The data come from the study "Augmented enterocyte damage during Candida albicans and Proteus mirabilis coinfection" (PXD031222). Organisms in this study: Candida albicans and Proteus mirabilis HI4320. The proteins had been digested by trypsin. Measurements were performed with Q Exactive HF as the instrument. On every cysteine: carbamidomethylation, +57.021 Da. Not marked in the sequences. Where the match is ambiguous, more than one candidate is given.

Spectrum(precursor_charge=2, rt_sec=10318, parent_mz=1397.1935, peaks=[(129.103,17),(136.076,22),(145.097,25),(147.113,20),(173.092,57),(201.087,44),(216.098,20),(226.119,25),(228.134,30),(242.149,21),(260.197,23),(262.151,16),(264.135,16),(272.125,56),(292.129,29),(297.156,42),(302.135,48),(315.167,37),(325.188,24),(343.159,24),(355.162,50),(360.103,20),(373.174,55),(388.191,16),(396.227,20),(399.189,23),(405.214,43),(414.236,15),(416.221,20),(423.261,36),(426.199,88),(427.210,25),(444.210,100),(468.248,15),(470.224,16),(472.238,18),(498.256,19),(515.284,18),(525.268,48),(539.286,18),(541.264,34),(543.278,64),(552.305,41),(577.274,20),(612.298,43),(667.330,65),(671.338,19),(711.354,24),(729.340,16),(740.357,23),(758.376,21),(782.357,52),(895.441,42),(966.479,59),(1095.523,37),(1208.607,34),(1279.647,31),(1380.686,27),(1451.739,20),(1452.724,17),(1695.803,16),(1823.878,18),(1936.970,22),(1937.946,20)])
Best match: TAEAAVQSVIEDQATALEALDDEYLK
Match probability: 99%
Mods: none
Chemical formula: C120H193N29O47
Monoisotopic mass: 2792.3604 Da
Explained intensity: 73%
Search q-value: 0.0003
From protein: Phosphoenolpyruvate-protein phosphotransferase (ptsI, B4EZR7)
Location: 99-124
Organism: Proteus mirabilis
Identified fragments: y1 = 147.113 | y2 = 260.197 | y3 = 423.261 | y4 = 552.305 | y5 = 667.330 | y6 = 782.357 | y7 = 895.441 | y8 = 966.479 | y9 = 1095.523 | y10 = 1208.607 | y11 = 1279.647 | y12 = 1380.686 | y13 = 1451.739 | y16 = 1823.878 | b2 = 173.092 | b3 = 302.135 | b4 = 373.174 | b5 = 444.210 | b6 = 543.278 | b7 = 671.338 | b8 = 758.376 | y1-H2O = 129.103 | b4-H2O = 355.162 | b5-H2O = 426.199 | b6-H2O = 525.268 | b8-H2O = 740.357 | a2 = 145.097 | a6 = 515.284 | internal AE = 201.087 | internal QS = 216.098 | internal VQ = 228.134 | internal AAV = 242.149 | internal AEA = 272.125 | internal VQS-H2O = 297.156 | internal VQS = 315.167 | internal AEAA = 343.159 | internal DDE = 360.103 | internal VQSV = 414.236 | imm. Y = 136.076